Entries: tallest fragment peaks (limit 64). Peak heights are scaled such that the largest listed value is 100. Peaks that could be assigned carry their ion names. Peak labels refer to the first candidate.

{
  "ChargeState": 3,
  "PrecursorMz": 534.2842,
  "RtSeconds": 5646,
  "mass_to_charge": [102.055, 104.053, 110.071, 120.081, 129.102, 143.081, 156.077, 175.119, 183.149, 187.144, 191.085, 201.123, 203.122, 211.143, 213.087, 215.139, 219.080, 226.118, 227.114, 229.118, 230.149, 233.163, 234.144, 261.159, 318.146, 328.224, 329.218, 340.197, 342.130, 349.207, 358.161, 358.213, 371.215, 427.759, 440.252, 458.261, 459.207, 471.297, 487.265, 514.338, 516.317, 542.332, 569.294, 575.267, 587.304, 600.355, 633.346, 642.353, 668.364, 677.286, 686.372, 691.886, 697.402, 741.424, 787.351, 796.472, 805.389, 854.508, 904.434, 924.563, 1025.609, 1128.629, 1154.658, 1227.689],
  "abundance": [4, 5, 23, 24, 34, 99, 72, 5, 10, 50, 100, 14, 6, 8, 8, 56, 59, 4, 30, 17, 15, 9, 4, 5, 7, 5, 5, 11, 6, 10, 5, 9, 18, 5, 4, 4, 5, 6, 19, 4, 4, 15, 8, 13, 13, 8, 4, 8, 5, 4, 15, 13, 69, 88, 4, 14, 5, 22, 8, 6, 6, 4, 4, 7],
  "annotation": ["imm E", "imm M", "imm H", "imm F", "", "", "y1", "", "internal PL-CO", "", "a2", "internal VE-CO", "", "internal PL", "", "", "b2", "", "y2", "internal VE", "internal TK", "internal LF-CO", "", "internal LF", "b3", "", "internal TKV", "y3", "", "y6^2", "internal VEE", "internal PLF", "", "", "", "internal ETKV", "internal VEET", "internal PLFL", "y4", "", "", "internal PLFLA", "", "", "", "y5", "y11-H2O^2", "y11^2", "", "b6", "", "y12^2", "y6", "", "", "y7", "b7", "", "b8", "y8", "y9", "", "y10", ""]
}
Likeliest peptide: SMVEETKVPLFLAH
Est. probability: 0.99
Formula: C73H117N17O21S; Error: -1.4 ppm; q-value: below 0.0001; Precursor neutral mass: 1599.831 Da; Order not shown by the fragments: S1-M2
Further peaks fit a co-eluting peptide: TLLPQLIDR (2+, m/z 534.83): 175.119 [y1]; 215.139 [b2]; 328.224 [b3]; 516.317 [y4]; 741.424 [y6]; 854.508 [y7]

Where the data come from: The proteins underwent trypsin digestion. Instrument = Orbitrap Exploris 480; fragmentation = HCD.